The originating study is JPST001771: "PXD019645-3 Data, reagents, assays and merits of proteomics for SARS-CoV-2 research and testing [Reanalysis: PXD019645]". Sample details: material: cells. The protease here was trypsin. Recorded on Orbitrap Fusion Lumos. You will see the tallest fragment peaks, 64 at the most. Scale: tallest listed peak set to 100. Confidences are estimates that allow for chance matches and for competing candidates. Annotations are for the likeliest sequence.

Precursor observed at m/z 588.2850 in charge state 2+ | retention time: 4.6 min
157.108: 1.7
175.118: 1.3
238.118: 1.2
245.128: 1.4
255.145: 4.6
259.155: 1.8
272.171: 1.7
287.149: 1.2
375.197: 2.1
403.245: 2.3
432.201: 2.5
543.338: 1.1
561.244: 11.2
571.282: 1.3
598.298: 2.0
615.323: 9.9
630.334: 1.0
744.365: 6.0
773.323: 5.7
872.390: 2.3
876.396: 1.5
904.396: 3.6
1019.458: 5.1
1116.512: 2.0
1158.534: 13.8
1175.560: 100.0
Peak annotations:
175.118 y1 +R
272.171 y2 +P
432.201 y3 +C(cam)
561.244 y4 +E
773.323 y6 +PD
872.390 y7 +V
1019.458 y8 +F
403.245 b3 +RFV
615.323 b5 +PD
744.365 b6 +E
904.396 b7 +C(cam)
157.108 y1-H2O
255.145 y2-NH3
287.149 b2-NH3
598.298 b5-NH3
876.396 a7
1175.560 prec
Possible identities:
1. RFVPDEC(cam)PR (almost certain)
Molecular formula: C50H78N16O15S | Precursor mass error: +0.1 ppm | Intensity explained: 86% | Bonds covered: 7 of 8 | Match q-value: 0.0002